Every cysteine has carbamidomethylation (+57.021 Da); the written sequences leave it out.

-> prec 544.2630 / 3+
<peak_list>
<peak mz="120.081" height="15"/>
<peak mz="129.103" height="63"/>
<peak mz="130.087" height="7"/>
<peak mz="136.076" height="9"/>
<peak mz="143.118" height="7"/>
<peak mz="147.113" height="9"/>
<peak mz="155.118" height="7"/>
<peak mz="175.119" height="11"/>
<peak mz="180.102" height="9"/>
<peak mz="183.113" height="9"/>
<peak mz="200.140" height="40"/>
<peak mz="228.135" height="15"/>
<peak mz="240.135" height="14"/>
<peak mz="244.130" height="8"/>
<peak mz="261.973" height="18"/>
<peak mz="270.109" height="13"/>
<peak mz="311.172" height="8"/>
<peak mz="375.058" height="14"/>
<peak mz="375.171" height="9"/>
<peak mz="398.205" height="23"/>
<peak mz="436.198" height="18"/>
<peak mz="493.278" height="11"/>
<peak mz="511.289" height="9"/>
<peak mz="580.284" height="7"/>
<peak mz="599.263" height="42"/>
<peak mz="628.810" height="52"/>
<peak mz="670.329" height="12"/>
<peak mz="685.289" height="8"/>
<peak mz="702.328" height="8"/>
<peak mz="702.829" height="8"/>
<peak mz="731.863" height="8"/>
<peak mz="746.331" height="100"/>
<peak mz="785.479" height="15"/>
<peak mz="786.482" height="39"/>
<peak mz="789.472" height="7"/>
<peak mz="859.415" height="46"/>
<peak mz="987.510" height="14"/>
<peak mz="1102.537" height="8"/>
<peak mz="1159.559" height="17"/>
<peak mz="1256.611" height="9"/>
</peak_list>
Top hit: NLM(+15.99)PGDKIFYTCR (prob. 99%)
Calculated mass: 1629.7643 Da
Mass error: +1.7 ppm
Bond coverage: 10 of 12
Order not shown by the fragments: N1-L2, T11-C12
Fragment annotation: Imm-F at 120.081, Imm-Y at 136.076, y1 at 175.119, a2 at 200.140, b2 at 228.135, int. DK at 244.130, int. PGD at 270.109, b3-CH4SO at 311.172, b3 at 375.171, int. PGDK at 398.205, y3 at 436.198, int. PGDKI at 511.289, y9^2 at 580.284, y4 at 599.263, y10^2 at 628.810, y11-CH4SO^2 at 670.329, y11^2 at 702.328, y11^2 iso1 at 702.829, y5 at 746.331, y6 at 859.415, y7 at 987.510, y8 at 1102.537, y9 at 1159.559, y10 at 1256.611

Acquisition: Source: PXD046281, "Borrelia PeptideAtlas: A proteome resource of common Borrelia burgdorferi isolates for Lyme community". The sample originates from Borreliella burgdorferi. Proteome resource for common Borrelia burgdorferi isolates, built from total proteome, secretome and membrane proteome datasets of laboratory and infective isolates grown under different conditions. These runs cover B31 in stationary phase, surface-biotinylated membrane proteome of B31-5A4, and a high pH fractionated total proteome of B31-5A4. Sample conditions: run type: fraction series; strain: B31-5A4; extract: total proteome, high pH reversed-phase fractionation; fraction: fraction 10.